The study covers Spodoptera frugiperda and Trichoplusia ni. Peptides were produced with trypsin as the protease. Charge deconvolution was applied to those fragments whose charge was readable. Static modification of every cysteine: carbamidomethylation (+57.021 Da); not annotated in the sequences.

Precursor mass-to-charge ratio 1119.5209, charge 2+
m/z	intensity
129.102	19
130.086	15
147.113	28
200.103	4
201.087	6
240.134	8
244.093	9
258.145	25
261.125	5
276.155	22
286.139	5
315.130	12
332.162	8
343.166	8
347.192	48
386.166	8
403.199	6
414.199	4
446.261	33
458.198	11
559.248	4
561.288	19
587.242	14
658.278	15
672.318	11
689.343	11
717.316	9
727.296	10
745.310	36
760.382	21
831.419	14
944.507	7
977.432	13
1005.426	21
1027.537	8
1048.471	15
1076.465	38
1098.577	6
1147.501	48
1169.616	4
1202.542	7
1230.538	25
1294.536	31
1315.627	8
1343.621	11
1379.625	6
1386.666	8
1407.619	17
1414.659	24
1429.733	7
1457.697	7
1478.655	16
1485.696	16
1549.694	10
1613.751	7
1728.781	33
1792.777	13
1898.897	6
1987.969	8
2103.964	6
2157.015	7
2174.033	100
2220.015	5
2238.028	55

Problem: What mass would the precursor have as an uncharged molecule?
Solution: Neutral mass = 2 × (m/z − 1.00728) = 2237.027 Da.

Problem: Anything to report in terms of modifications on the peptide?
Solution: Yes, the peptide bears oxidation on M12.

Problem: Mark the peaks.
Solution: 147.113 = y1 +K | 276.155 = y2 +E | 347.192 = y3 +A | 446.261 = y4 +V | 561.288 = y5 +D | 689.343 = y6 +Q | 760.382 = y7 +A | 831.419 = y8 +A | 944.507 = y9 +L | 458.198 = b4 | 587.242 = b5 +E | 658.278 = b6 +A | 745.310 = b7 +S | 1005.426 = b9 +PY | 1076.465 = b10 +A | 1147.501 = b11 +A | 1294.536 = b12 +M(ox) | 1407.619 = b13 +L | 1478.655 = b14 +A | 1549.694 = b15 +A | 1792.777 = b17 +QD | 129.102 = y1-H2O | 130.086 = y1-NH3 | 258.145 = y2-H2O | 672.318 = y6-NH3 | 1027.537 = y10-CH4SO | 1098.577 = y11-CH4SO | 1169.616 = y12-CH4SO | 1429.733 = y14-CH4SO | 1987.969 = y19-CH4SO | 727.296 = b7-H2O | 1230.538 = b12-CH4SO | 1343.621 = b13-CH4SO | 1414.659 = b14-CH4SO | 1485.696 = b15-CH4SO | 1613.751 = b16-CH4SO | 1728.781 = b17-CH4SO | 1898.897 = b19-CH4SO | 559.248 = a5 | 717.316 = a7 | 977.432 = a9 | 1048.471 = a10 | 1379.625 = a13 | 2238.028 = precursor | 200.103 = int. AQ | 201.087 = int. EA | 244.093 = int. QD | 261.125 = int. PY | 286.139 = int. DVA | 315.130 = int. AQD | 332.162 = int. PYA | 386.166 = int. AAQD | 403.199 = int. PYAA | 414.199 = int. AQDV

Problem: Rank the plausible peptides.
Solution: ADRDEASPYAAM(ox)LAAQDVAEK [very strong, 99%]